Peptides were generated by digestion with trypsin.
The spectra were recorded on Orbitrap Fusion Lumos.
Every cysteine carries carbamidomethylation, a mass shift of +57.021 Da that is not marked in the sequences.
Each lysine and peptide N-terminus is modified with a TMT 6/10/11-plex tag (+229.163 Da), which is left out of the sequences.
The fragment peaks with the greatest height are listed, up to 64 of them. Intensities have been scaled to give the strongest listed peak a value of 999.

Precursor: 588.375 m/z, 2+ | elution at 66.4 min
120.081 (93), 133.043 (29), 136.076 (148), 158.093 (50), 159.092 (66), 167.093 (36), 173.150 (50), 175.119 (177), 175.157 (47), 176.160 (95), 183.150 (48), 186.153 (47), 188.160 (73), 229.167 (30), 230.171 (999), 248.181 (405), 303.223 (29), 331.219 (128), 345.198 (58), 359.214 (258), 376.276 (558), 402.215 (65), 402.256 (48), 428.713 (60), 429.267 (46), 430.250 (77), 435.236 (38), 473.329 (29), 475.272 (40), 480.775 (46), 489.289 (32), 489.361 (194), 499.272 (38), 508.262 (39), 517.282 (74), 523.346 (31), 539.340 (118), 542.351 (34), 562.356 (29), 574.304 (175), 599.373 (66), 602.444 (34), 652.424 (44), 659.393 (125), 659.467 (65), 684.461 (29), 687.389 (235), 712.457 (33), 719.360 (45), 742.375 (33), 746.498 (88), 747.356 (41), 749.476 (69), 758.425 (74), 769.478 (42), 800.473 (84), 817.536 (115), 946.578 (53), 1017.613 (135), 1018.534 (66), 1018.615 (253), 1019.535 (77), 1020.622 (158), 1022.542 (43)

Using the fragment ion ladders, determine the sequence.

For precursor m/z 588.375 and charge 2+: neutral mass 1174.735 Da.

The y series is read from the C-terminus and starts from water plus a proton (19.018):
y1 376.276: +357.258 = K(+229.16)
y2 489.361: +113.085 = L/I
y3 602.444: +113.083 = L/I
y4 659.467: +57.023 = G
y5 746.498: +87.031 = S
y6 817.536: +71.038 = A
End of the y ladder to MH+: 358.21 = E with the terminal +229.16

Reading from the N-terminal end, the b series starts at a proton (1.007):
b1 359.214: +358.207 = E with the terminal +229.16
b2 430.250: +71.036 = A
b3 517.282: +87.032 = S
b4 574.304: +57.022 = G
b5 687.389: +113.085 = L/I
b6 800.473: +113.084 = L/I
Taking water and the last b ion from MH+ leaves 357.26 = K(+229.16)

The peptide in the match is EASGILK, at 1174.733 Da by calculation. The steps do not tell L from I, so the letters chosen there are not shown by the ladders.

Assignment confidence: 0.99
Explained peaks:
y1 376.276
y2 489.361
y3 602.444
y4 659.467
y5 746.498
y6 817.536
b1 359.214
b2 430.250
b3 517.282
b4 574.304
b5 687.389
b6 800.473
b3-18 499.272
a1 331.219
a2 402.256
a3 489.289
a5 659.393
tag ion 230.171